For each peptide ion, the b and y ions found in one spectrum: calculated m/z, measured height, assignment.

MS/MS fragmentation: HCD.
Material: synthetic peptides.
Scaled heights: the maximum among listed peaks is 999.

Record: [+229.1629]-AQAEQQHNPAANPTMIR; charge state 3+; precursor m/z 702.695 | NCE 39
175.119 ... 140 "y(1)"
288.203 ... 30 "y(2)"
301.207 ... 60 "b(1)"
419.243 ... 20 "y(3)"
429.266 ... 190 "b(2)"
485.761 ... 20 "y(9)(2+)"
500.303 ... 260 "b(3)"
511.764 ... 110 "b(7)(2+)"
520.291 ... 20 "y(4)"
568.786 ... 230 "b(8)(2+)"
611.311 ... 20 "y(11)(2+)"
617.344 ... 200 "y(5)"
629.346 ... 430 "b(4)"
652.831 ... 30 "b(10)(2+)"
688.349 ... 20 "b(11)(2+)"
731.387 ... 80 "y(6)"
745.371 ... 30 "b(12)(2+)"
757.404 ... 390 "b(5)"
802.424 ... 200 "y(7)"
873.461 ... 90 "y(8)"
885.463 ... 549 "b(6)"
970.514 ... 999 "y(9)"
1022.522 ... 30 "b(7)"
1084.557 ... 200 "y(10)"
1136.565 ... 20 "b(8)"
1221.616 ... 50 "y(11)"

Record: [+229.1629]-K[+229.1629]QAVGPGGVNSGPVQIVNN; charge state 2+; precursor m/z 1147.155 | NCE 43
133.061 ... 70 "y(1)"
247.104 ... 150 "y(2)"
346.172 ... 40 "y(3)"
587.428 ... 719 "b(1)"
626.893 ... 400 "b(9)(2+)"
683.914 ... 669 "b(10)(2+)"
715.487 ... 769 "b(2)"
727.430 ... 320 "b(11)(2+)"
755.941 ... 639 "b(12)(2+)"
786.524 ... 999 "b(3)"
804.467 ... 60 "b(13)(2+)"
854.001 ... 100 "b(14)(2+)"
885.592 ... 739 "b(4)"
918.031 ... 30 "b(15)(2+)"
942.614 ... 460 "b(5)"
1096.688 ... 110 "b(7)"
1153.709 ... 210 "b(8)"
1252.778 ... 110 "b(9)"
1366.821 ... 110 "b(10)"
1453.853 ... 40 "b(11)"
1510.874 ... 70 "b(12)"

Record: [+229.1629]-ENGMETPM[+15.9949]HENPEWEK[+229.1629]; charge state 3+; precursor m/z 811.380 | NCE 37
359.213 ... 170 "b(1)"
376.276 ... 679 "y(1)"
459.250 ... 40 "y(5)(2+)"
473.256 ... 90 "b(2)"
505.318 ... 370 "y(2)"
530.277 ... 140 "b(3)"
636.781 ... 90 "b(9)(2+)"
649.322 ... 100 "y(8)(2+)"
661.318 ... 240 "b(4)"
691.398 ... 549 "y(3)"
701.302 ... 70 "b(10)(2+)"
758.324 ... 60 "b(11)(2+)"
790.360 ... 519 "b(5)"
820.440 ... 170 "y(4)"
891.408 ... 509 "b(6)"
917.493 ... 999 "y(5)"
988.461 ... 30 "b(7)"
1031.536 ... 320 "y(6)"
1135.496 ... 190 "b(8)"
1160.578 ... 170 "y(7)"
1297.637 ... 40 "y(8)"

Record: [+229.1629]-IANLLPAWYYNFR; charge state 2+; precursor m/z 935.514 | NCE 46
175.119 ... 280 "y(1)"
322.187 ... 60 "y(2)"
343.254 ... 519 "b(1)"
414.291 ... 470 "b(2)"
436.230 ... 40 "y(3)"
528.334 ... 999 "b(3)"
599.294 ... 50 "y(4)"
641.418 ... 450 "b(4)"
754.502 ... 290 "b(5)"
762.357 ... 40 "y(5)"
851.555 ... 10 "b(6)"
922.592 ... 50 "b(7)"
948.436 ... 20 "y(6)"
1019.473 ... 10 "y(7)"
1116.526 ... 80 "y(8)"
1229.610 ... 20 "y(9)"
1527.774 ... 10 "y(12)"

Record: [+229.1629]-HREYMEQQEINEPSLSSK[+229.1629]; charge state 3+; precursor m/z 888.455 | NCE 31
326.690 ... 20 "b(3)(2+)"
367.229 ... 20 "b(1)"
376.276 ... 90 "y(1)"
424.258 ... 110 "y(6)(2+)"
463.308 ... 140 "y(2)"
538.263 ... 90 "b(6)(2+)"
550.340 ... 270 "y(3)"
602.293 ... 110 "b(7)(2+)"
663.424 ... 130 "y(4)"
666.322 ... 210 "b(8)(2+)"
730.843 ... 939 "b(9)(2+)"
750.456 ... 180 "y(5)"
787.385 ... 280 "b(10)(2+)"
844.407 ... 529 "b(11)(2+)"
847.509 ... 999 "y(6)"
908.928 ... 549 "b(12)(2+)"
946.477 ... 20 "b(5)"
957.454 ... 40 "b(13)(2+)"
976.551 ... 140 "y(7)"
1000.970 ... 30 "b(14)(2+)"
1075.519 ... 90 "b(6)"
1090.594 ... 260 "y(8)"
1203.678 ... 100 "y(9)"
1331.636 ... 40 "b(8)"
1460.679 ... 130 "b(9)"
1573.763 ... 30 "b(10)"
1588.838 ... 20 "y(12)"
1687.806 ... 30 "b(11)"

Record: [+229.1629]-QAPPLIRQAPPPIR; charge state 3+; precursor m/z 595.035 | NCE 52
175.119 ... 460 "y(1)"
241.658 ... 10 "y(4)(2+)"
288.203 ... 20 "y(2)"
358.229 ... 529 "b(1)"
385.256 ... 70 "y(3)"
429.266 ... 999 "b(2)"
482.309 ... 130 "y(4)"
503.324 ... 150 "b(7)(2+)"
526.319 ... 80 "b(3)"
567.353 ... 130 "b(8)(2+)"
579.361 ... 190 "y(5)"
602.872 ... 90 "b(9)(2+)"
650.398 ... 50 "y(6)"
736.456 ... 100 "b(5)"
778.457 ... 30 "y(7)"
849.540 ... 20 "b(6)"
1005.641 ... 10 "b(7)"

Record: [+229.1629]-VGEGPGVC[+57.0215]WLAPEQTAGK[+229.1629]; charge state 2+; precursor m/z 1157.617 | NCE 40
329.239 ... 380 "b(1)"
376.276 ... 559 "y(1)"
386.260 ... 230 "b(2)"
433.297 ... 529 "y(2)"
504.334 ... 340 "y(3)"
515.303 ... 599 "b(3)"
572.324 ... 350 "b(4)"
605.382 ... 280 "y(4)"
669.377 ... 60 "b(5)"
726.398 ... 480 "b(6)"
733.441 ... 170 "y(5)"
825.467 ... 370 "b(7)"
862.483 ... 70 "y(6)"
959.536 ... 999 "y(7)"
985.497 ... 460 "b(8)"
1030.573 ... 340 "y(8)"
1171.577 ... 300 "b(9)"
1284.661 ... 250 "b(10)"
1329.736 ... 70 "y(10)"
1355.698 ... 160 "b(11)"
1489.767 ... 60 "y(11)"

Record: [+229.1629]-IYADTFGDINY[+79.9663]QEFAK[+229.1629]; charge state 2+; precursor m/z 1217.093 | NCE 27
343.254 ... 539 "b(1)"
376.276 ... 549 "y(1)"
447.313 ... 290 "y(2)"
506.318 ... 300 "b(2)"
577.355 ... 280 "b(3)"
594.381 ... 310 "y(3)"
692.382 ... 999 "b(4)"
723.424 ... 110 "y(4)"
793.429 ... 220 "b(5)"
851.482 ... 130 "y(5)"
940.498 ... 260 "b(6)"
997.519 ... 100 "b(7)"
1045.969 ... 70 "y(15)(2+)"
1094.512 ... 90 "y(6)"
1112.546 ... 629 "b(8)"
1225.630 ... 160 "b(9)"
1321.639 ... 410 "y(8)"
1339.673 ... 80 "b(10)"
1436.666 ... 80 "y(9)"
1493.688 ... 240 "y(10)"
1582.703 ... 50 "b(11)"
1640.756 ... 80 "y(11)"
1710.761 ... 30 "b(12)"
1741.804 ... 320 "y(12)"
1839.804 ... 90 "b(13)"
1856.831 ... 70 "y(13)"
1927.868 ... 80 "y(14)"
1986.872 ... 40 "b(14)"

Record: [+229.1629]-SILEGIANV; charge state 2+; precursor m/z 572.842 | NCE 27
118.086 ... 30 "y(1)"
232.129 ... 440 "y(2)"
303.166 ... 190 "y(3)"
430.286 ... 50 "b(2)"
543.370 ... 130 "b(3)"
602.314 ... 10 "y(6)"
672.413 ... 200 "b(4)"
729.434 ... 999 "b(5)"
842.518 ... 649 "b(6)"
913.556 ... 669 "b(7)"
1027.599 ... 90 "b(8)"

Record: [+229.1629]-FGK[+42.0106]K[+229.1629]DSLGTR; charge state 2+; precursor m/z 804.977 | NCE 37
175.119 ... 300 "y(1)"
333.188 ... 60 "y(3)"
377.239 ... 150 "b(1)"
434.260 ... 40 "b(2)"
446.272 ... 70 "y(4)"
533.304 ... 999 "y(5)"
538.829 ... 250 "b(5)(2+)"
582.345 ... 110 "b(6)(2+)"
604.366 ... 70 "b(3)"
638.887 ... 100 "b(7)(2+)"
648.331 ... 70 "y(6)"
667.398 ... 70 "b(8)(2+)"
717.922 ... 50 "b(9)(2+)"
961.624 ... 70 "b(4)"
1005.589 ... 70 "y(7)"
1076.651 ... 310 "b(5)"
1175.695 ... 50 "y(8)"
1232.716 ... 140 "y(9)"

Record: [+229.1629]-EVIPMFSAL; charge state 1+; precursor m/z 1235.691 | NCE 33
203.139 ... 20 "y(2)"
359.213 ... 310 "b(1)"
437.239 ... 20 "y(4)"
458.281 ... 879 "b(2)"
571.365 ... 999 "b(3)"
665.333 ... 130 "y(6)"
668.418 ... 50 "b(4)"
778.417 ... 20 "y(7)"
799.459 ... 120 "b(5)"
946.527 ... 90 "b(6)"
1033.559 ... 60 "b(7)"
1104.596 ... 30 "b(8)"